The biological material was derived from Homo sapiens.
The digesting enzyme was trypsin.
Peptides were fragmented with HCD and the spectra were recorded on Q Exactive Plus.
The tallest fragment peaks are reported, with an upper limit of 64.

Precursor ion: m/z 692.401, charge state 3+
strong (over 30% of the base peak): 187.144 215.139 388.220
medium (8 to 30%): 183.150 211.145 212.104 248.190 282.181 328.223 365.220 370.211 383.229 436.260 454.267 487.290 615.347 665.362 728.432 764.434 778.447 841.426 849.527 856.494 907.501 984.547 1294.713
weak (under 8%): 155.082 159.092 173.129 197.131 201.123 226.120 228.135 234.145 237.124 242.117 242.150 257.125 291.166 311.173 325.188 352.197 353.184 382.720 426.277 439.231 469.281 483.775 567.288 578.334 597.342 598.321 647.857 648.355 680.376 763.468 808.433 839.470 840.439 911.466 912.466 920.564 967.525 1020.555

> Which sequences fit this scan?
TIIPLATAPNVQQIQVPGSK, 0.99

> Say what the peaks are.
155.082 PG internal, 183.150 IP-CO internal, 187.144 a2, 197.131 b2-H2O, 211.145 IP internal, 212.104 PN internal, 215.139 b2, 228.135 VQ internal, 234.145 y2, 242.150 QI internal, 257.125 QQ internal, 282.181 PLA internal, 291.166 y3, 311.173 PNV internal, 325.188 QVP internal, 328.223 b3, 370.211 y4-H2O, 383.229 PLAT internal, 388.220 y4, 439.231 PNVQ internal, 454.267 PLATA internal, 469.281 y5-H2O, 483.775 y9-H2O(2+), 487.290 y5, 567.288 PNVQQ internal, 597.342 y6-H2O, 598.321 y6-NH3, 615.347 y6, 647.857 y12(2+), 680.376 PNVQQI internal, 728.432 y7, 763.468 b8-H2O, 839.470 y8-NH3, 856.494 y8, 967.525 y9-NH3, 984.547 y9, 1294.713 y12

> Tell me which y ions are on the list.
y2, y3, y4, y5, y6, y7, y8, y9 and y12.

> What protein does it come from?
Protein lin-54 homolog (LIN54, Q6MZP7), residues 338 to 357.

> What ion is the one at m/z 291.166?
The ion at m/z 291.166 is y3, corresponding to the last 3 residues (GSK), charge 1+.

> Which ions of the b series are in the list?
b2 and b3.